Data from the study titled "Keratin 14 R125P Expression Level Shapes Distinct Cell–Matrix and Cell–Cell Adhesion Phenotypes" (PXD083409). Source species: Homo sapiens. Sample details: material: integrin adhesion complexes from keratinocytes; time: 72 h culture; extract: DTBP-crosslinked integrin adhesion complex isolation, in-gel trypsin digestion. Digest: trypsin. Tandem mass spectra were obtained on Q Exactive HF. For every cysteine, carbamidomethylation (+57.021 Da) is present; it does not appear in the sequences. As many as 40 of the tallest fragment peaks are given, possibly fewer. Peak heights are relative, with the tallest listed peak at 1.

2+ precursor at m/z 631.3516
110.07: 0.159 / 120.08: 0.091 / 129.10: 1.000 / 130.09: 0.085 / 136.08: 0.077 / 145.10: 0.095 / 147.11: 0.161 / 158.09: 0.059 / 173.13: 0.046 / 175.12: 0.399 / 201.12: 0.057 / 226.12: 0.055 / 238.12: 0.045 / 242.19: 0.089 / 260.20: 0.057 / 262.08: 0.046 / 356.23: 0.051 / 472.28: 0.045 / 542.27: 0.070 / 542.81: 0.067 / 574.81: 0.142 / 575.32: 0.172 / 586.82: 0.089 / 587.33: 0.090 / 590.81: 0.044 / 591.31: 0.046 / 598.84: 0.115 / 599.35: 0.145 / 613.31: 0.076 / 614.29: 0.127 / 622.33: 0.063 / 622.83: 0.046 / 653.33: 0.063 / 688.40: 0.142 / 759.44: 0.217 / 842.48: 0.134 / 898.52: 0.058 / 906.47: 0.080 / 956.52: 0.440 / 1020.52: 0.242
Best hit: LKNM[Oxidation]ALSIAER
Estimated confidence: 99%
Formula: C53H96N16O17S; Explained intensity: 44%; Bonds covered: 7 of 10; Protein match: Nuclear pore complex protein Nup93 (NUP93, Q8N1F7); Position in protein: 663-673; Taxon: Homo sapiens; Measured neutral mass: 1260.689 Da
Labelled peaks:
* 158.09 = y1-NH3
* 175.12 = y1
* 242.19 = b2
* 356.23 = b3
* 574.81 = y10++
* 575.32 = y5
* 599.35 = precursor-CH4SO++
* 688.40 = y6
* 759.44 = y7
* 842.48 = y8-CH4SO
* 906.47 = y8
* 956.52 = y9-CH4SO
* 1020.52 = y9